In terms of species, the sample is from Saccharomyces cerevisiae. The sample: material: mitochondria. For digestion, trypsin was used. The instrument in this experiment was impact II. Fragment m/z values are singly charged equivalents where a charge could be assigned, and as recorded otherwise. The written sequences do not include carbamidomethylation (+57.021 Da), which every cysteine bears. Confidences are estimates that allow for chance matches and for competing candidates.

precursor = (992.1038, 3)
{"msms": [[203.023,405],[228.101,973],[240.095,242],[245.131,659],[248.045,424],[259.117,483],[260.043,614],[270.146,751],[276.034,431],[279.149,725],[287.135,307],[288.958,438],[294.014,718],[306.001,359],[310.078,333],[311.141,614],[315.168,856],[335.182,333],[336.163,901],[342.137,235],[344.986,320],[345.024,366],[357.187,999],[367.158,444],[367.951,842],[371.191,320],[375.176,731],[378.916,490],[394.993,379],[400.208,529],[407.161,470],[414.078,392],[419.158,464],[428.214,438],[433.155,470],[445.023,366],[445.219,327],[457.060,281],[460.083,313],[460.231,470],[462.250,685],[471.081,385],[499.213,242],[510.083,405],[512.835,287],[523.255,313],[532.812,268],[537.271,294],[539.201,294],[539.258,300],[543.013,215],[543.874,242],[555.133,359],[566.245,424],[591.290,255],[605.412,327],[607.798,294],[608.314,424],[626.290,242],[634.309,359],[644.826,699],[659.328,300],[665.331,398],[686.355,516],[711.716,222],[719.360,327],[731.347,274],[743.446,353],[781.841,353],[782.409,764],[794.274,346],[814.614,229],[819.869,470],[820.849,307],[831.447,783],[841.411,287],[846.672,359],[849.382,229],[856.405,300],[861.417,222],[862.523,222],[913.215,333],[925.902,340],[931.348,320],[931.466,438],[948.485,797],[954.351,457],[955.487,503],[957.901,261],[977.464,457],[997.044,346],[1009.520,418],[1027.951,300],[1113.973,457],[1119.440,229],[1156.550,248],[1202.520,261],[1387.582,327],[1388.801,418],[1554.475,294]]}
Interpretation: SLSSAQSSSSGPSSSSEEDDSRDIESLDK
Est. probability: 60%
Neutral mass: 2973.290 Da
Annotation: 462.250 y4; 591.290 y5; 1113.973 y21^2; 1387.582 y27^2; 523.255 y9-NH3^2; 270.146 b3-H2O; 428.214 b5-H2O